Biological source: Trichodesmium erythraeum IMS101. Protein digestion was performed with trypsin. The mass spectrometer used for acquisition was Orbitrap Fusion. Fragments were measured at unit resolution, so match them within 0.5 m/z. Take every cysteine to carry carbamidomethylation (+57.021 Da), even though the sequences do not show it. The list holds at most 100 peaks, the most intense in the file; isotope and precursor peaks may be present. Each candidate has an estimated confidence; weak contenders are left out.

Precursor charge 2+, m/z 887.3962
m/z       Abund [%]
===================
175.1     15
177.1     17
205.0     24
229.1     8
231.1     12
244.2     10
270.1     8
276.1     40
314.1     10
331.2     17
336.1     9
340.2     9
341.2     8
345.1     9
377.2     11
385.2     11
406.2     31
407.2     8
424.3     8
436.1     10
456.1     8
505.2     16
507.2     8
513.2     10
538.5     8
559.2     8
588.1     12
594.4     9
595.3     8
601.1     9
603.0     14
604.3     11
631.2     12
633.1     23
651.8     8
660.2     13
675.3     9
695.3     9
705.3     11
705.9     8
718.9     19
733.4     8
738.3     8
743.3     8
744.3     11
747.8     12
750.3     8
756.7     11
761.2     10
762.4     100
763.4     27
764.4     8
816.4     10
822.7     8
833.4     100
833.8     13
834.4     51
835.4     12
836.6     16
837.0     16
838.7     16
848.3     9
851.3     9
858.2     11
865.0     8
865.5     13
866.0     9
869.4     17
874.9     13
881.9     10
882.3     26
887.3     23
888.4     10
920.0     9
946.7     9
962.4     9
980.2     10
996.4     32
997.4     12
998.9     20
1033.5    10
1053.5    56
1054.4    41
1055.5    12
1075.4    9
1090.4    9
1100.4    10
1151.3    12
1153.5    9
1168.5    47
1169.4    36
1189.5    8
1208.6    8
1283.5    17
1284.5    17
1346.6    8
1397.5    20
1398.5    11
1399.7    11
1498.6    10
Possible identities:
- GFATNDDGYAGSLVCAR - high, 99%
Elemental formula: C74H112N22O27S
Error: -0.5 ppm
Explained intensity: 47%
Bond coverage: 13 of 16
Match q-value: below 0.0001
Peaks accounted for:
175.1: y1
177.1: a2
205.0: b2
229.1: y2-NH3
276.1: b3
377.2: b4
406.2: y3
407.2: y3 isotope
505.2: y4
588.1: b6-H2O
705.3: y6
744.3: y7-H2O
750.3: a8 or y14++
761.2: b8-NH3
762.4: y7
763.4: y7 isotope
833.4: y8
996.4: y9
997.4: y9 isotope
1053.5: y10
1054.4: y10 isotope
1168.5: y11
1169.4: y11 isotope
1283.5: y12
1284.5: y12 isotope
1397.5: y13
1398.5: y13 isotope
1498.6: y14